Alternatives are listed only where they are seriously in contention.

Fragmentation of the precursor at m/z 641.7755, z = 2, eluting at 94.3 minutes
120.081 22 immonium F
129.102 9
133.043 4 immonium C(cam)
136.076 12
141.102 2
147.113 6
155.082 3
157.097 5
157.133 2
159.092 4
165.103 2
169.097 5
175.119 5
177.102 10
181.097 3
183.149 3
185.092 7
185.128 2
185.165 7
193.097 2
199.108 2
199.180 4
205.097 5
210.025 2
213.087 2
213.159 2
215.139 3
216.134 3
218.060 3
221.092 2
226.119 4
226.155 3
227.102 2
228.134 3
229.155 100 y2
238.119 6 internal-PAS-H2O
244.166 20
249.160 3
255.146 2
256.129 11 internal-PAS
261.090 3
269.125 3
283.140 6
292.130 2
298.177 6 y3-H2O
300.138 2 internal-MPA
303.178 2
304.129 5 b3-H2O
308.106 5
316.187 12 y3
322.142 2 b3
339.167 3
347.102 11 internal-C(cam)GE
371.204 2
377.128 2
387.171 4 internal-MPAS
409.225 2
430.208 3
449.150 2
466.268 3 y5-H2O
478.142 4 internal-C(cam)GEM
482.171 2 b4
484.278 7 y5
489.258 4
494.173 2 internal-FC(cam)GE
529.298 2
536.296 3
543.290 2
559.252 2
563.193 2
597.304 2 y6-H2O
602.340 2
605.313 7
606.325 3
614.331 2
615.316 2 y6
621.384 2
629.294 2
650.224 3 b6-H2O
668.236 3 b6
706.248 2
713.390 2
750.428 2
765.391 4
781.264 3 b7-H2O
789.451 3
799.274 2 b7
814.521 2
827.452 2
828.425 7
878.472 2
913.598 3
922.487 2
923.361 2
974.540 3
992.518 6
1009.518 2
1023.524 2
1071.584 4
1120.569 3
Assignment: SSFC(cam)GEMPASPL - very high
Modified residues: carbamidomethylation on C4
Backbone bonds with an ion: 6 of 11
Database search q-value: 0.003
Source protein: Solute carrier family 15 member 3 (SLC15A3, Q8IY34)
Location: 128-139
Species: Homo sapiens
Cleavage: one end was not made by the enzyme
Order not fixed by the main ion series: S1-F3, G5-E6, P8-A9, P11-L12

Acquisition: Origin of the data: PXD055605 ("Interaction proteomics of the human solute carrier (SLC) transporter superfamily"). The sample derives from Homo sapiens. Recorded for this sample: strain: HEK 293 Jump In T-REx; material: cells; genotype: overexpression of strep-HA-tagged SLC15A3; treatment: doxycycline induction; dose: 1 µg/mL doxycycline; time: 24 h induction; medium: high-glucose DMEM with 10% FBS; extract: StrepTactin affinity purification. Peptides were generated by digestion with trypsin. Measured on Q Exactive (HCD).